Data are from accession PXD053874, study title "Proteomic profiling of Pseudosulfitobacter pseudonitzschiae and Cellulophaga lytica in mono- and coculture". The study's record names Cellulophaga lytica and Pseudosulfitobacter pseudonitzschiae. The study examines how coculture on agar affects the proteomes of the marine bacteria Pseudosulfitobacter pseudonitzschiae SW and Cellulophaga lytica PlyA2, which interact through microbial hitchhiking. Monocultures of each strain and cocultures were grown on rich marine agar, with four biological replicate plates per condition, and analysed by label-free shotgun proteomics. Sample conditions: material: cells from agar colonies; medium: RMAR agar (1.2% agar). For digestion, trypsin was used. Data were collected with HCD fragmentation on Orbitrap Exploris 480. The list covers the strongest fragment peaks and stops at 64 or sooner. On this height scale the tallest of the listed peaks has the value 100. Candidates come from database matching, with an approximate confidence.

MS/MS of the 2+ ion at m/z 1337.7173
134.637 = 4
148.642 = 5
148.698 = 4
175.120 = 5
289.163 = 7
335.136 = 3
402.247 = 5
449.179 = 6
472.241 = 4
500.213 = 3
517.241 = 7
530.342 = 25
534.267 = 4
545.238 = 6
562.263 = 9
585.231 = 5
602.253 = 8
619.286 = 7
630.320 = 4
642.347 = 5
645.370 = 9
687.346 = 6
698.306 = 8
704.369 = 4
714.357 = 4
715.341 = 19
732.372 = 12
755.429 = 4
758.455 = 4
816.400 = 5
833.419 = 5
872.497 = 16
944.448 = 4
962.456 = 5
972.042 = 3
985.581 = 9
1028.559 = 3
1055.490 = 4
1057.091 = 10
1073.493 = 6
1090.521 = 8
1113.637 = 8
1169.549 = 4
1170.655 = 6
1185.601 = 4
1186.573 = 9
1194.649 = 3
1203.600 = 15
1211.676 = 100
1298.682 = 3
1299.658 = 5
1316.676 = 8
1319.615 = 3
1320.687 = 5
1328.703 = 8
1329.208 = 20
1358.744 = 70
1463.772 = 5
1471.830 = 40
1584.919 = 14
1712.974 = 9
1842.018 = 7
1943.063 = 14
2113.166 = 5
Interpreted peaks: {"y1": 175.12, "y2": 289.16, "y3": 402.25, "y4": 530.34, "y5": 645.37, "y6": 758.46, "y7": 872.50, "y8": 985.58, "y10": 1211.68, "y11": 1358.74, "y12": 1471.83, "y13": 1584.92, "y14": 1712.97, "y15": 1842.02, "y16": 1943.06, "y16^2+": 972.04, "y18": 2113.17, "y18^2+": 1057.09, "y19^2+": 1113.64, "y20^2+": 1170.66, "b3": 335.14, "b4": 449.18, "b5": 562.26, "b6": 619.29, "b7": 732.37, "b8": 833.42, "b9": 962.46, "b10": 1090.52, "b11": 1203.60, "b12": 1316.68, "y10-NH3": 1194.65, "b5-NH3": 545.24, "b6-NH3": 602.25, "b7-H2O": 714.36, "b7-NH3": 715.34, "b9-H2O": 944.45, "b10-NH3": 1073.49, "b11-H2O": 1185.60, "b11-NH3": 1186.57, "b12-H2O": 1298.68, "b12-NH3": 1299.66, "a5": 534.27, "parent-H2O^2+": 1328.70, "parent-NH3^2+": 1329.21, "int ITEQ": 472.24}
Peptide call: GNYNLGITEQIIFPEINIDKINR
Assignment confidence: very high, 99%
Calculated mass: 2673.4126 Da
Share of listed intensity explained: 86%
Bonds covered: 19 of 22
Protein: Large ribosomal subunit protein uL5 (rplE, F0RF04)
Protein's organism: Cellulophaga lytica
Order not shown by the fragments: G1-Y3, P14-E15